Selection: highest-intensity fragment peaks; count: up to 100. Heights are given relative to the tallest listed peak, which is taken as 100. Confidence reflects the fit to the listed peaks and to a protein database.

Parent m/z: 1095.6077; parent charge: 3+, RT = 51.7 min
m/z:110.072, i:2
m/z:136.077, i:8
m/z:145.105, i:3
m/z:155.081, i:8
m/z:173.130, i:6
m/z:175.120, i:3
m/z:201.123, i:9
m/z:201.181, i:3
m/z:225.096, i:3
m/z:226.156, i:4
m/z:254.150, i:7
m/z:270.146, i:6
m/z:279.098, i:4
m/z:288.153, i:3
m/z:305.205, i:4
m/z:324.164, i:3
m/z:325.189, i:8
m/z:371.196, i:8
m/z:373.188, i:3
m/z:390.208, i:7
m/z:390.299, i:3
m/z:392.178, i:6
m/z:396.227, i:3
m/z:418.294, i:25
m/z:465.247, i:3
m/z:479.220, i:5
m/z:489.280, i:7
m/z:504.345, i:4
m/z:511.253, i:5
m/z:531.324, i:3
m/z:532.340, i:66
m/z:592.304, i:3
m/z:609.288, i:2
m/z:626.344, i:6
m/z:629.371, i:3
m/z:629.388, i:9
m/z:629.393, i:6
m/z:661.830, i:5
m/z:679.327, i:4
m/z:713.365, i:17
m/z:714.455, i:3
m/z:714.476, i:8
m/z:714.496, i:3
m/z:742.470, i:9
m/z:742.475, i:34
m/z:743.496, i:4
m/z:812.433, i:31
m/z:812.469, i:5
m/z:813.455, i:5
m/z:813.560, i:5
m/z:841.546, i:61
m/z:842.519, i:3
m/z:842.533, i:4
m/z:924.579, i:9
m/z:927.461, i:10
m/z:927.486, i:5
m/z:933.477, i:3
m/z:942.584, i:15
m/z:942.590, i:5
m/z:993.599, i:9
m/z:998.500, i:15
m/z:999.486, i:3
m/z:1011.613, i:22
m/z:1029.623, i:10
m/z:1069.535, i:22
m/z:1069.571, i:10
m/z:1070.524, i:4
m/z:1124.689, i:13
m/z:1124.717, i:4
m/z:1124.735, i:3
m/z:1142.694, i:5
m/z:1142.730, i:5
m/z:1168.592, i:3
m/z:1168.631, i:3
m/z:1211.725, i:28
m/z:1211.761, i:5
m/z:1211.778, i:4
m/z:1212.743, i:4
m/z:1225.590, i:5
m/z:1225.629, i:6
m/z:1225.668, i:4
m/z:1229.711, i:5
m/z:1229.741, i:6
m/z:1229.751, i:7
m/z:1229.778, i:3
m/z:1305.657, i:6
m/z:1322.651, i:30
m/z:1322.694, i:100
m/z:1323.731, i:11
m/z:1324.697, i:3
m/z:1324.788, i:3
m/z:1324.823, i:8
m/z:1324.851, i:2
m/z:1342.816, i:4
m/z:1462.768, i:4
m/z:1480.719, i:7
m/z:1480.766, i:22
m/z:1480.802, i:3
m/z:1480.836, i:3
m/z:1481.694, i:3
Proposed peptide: [+304.2054]-LNPLVTSLSLYDIAGTPGVAADVSHVNTR
Probability: 99%
Molecular formula: C138[13C]7H238N39[15N]O46
Calculated mass: 3283.7719 Da
Matched intensity: 71%
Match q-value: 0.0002
Organism: Arachis hypogaea
Precursor neutral mass: 3283.801 Da
Order not fixed by the main ion series: Y11-A14, G15-T16, N27-T28
Peak labels:
H immonium: 110.072
Y immonium: 136.077
internal-PG: 155.081
internal-VT-CO: 173.130
y1: 175.120
internal-VT: 201.123
internal-SH: 225.096
internal-PGV: 254.150
internal-VTS-H2O: 270.146
internal-YD: 279.098
internal-VTS: 288.153
internal-VSH: 324.164
internal-NPL: 325.189
y3-NH3: 373.188
y3: 390.208
a1: 390.299
internal-LYD: 392.178
b1: 418.294
y4: 489.280
a2: 504.345
internal-PGVAAD: 511.253
b2: 532.340
y5: 626.344
b3: 629.393
y6: 713.365
a4: 714.476
b4: 742.475
y7: 812.433
b5: 841.546
b6-H2O: 924.579
y8: 927.461
b6: 942.590
y9: 998.500
b7-H2O: 1011.613
b7: 1029.623
y10: 1069.535
b8-H2O: 1124.689
b8: 1142.694
y11: 1168.592
b9-H2O: 1211.725
y12: 1225.629
b9: 1229.741
y13-NH3: 1305.657
y13: 1322.694
b10-H2O: 1324.823
b10: 1342.816
y15: 1480.766

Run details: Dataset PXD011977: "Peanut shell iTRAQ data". The biological material was derived from Arachis hypogaea. Recorded for this sample: run type: fraction series; material: shell; extract: high-pH reversed-phase peptide fraction; itraq channels: mixed treatment conditions. Cleaved with trypsin. Instrument: TripleTOF 5600.